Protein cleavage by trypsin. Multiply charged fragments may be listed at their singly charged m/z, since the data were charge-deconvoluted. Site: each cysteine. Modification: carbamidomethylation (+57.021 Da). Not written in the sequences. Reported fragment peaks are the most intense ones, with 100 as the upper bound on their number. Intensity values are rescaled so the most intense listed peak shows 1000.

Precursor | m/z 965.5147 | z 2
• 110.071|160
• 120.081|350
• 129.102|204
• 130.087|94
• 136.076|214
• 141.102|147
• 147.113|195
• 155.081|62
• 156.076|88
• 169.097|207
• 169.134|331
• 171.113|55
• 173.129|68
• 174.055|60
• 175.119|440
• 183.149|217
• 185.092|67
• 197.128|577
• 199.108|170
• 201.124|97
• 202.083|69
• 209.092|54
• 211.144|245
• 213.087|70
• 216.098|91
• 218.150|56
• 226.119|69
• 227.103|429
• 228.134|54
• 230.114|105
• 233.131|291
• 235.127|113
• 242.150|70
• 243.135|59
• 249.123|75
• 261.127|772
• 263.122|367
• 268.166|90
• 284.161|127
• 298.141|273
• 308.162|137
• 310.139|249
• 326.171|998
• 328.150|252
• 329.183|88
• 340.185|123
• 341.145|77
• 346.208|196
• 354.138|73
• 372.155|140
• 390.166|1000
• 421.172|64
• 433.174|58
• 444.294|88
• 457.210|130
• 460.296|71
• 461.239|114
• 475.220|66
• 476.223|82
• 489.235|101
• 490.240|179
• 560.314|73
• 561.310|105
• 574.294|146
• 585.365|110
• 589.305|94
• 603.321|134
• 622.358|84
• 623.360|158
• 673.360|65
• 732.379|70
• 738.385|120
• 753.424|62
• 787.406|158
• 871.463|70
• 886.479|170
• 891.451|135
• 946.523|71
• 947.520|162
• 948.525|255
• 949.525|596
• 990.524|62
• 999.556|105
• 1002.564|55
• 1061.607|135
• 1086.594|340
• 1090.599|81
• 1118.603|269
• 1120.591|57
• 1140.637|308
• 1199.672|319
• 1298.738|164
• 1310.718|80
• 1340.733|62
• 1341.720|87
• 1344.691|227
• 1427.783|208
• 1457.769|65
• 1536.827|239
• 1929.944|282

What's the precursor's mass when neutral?
Result 1929.015 Da; calc: (m/z − 1.00728) × 2.

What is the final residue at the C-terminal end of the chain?
Arginine (R)

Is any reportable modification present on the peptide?
Modifications to report: none.

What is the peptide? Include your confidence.
SNTSLEVLSLVNVGLNDR (confident)

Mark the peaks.
175.119: y1, 574.294: y5, 673.360: y6, 787.406: y7, 886.479: y8, 999.556: y9, 1086.594: y10, 1199.672: y11, 1298.738: y12, 1427.783: y13, 202.083: b2, 390.166: b4, 372.155: b4-H2O

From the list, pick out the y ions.
y1, y5, y6, y7, y8, y9, y10, y11, y12 and y13.

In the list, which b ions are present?
b2 and b4.